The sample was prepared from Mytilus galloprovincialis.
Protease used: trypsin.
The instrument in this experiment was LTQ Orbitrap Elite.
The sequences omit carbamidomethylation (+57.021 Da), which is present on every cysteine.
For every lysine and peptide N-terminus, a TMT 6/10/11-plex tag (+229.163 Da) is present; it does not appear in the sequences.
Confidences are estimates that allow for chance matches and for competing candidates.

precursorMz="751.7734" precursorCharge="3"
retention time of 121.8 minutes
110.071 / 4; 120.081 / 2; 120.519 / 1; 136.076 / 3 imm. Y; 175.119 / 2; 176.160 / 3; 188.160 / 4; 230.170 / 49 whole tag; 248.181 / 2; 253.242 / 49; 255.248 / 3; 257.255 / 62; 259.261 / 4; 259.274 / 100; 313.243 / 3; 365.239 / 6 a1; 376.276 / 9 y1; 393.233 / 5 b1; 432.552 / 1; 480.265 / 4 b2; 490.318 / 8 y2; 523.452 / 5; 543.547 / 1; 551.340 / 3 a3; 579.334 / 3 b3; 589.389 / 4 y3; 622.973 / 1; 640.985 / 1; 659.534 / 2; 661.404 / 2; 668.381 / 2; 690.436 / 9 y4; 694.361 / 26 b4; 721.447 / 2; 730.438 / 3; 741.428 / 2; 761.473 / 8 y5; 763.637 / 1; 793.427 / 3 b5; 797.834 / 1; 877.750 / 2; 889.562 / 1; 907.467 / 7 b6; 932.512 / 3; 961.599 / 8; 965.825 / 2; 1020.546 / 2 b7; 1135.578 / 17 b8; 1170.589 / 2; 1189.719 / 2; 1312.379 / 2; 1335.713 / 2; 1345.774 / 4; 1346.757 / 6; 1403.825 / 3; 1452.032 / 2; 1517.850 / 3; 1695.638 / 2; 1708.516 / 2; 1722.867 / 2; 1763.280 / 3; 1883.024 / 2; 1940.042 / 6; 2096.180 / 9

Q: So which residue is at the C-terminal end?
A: Lysine, written K.

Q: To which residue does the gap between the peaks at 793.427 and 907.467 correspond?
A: Taking the difference yields 114.040, in agreement with asparagine (N), residue mass 114.043.

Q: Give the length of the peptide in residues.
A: Residues: 14.

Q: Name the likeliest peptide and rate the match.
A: YSVDVNLDKATVNK (confident)

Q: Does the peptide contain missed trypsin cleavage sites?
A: 1 missed: after K9.

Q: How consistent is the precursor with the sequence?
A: By calculation the m/z is 751.7734, which means an error of 0.0 ppm.

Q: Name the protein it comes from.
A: 60S ribosomal protein L27 (MGAL_10B017705, A0A8B6CM15), residues 85 to 98.